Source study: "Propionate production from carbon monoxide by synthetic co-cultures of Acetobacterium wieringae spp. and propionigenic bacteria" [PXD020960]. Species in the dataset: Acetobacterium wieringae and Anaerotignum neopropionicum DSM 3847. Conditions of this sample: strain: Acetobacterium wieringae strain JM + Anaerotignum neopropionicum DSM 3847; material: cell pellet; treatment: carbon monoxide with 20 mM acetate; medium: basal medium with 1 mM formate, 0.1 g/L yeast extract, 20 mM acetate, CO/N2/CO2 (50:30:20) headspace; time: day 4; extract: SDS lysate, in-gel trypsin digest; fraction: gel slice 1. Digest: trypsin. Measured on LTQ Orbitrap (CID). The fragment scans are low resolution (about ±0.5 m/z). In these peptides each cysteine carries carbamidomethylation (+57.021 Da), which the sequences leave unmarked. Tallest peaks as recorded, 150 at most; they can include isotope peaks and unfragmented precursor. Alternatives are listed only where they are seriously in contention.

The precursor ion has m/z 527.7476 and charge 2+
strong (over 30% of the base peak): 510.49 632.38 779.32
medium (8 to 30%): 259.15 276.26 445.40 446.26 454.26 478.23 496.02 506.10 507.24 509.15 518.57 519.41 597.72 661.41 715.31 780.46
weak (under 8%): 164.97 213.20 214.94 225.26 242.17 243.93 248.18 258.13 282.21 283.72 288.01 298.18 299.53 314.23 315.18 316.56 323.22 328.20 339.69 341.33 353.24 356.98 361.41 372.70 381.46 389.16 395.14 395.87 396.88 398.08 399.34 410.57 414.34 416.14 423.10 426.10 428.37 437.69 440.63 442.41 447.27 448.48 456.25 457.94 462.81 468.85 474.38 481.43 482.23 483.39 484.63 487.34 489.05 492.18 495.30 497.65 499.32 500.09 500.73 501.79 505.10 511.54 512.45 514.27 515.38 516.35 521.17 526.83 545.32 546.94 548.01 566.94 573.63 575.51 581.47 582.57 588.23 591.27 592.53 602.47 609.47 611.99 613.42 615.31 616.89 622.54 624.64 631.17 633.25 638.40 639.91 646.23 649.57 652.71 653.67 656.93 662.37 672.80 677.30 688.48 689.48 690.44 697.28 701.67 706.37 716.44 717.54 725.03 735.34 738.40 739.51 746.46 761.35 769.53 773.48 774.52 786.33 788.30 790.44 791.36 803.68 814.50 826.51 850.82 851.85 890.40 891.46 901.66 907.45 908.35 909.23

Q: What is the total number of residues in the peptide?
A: It has 9 residues.

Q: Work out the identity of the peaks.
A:
ion	m/z
y4	446.26
y6	632.38
y8	907.45
y8^2	454.26
b3	423.10
b8	908.35
y8-18^2	445.40
b5-18	591.27
a3	395.14
b2-17 or y2-17	259.15
y2 or b2	276.26
y7 or b7	779.32
parent-18^2	518.57
y4 13C	447.27
y6 13C	633.25
b8 13C	909.23

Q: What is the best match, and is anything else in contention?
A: FQM[Oxidation]GEGLEK
Reliability: high
Other candidates: n/a

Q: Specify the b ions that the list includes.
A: b3 and b8.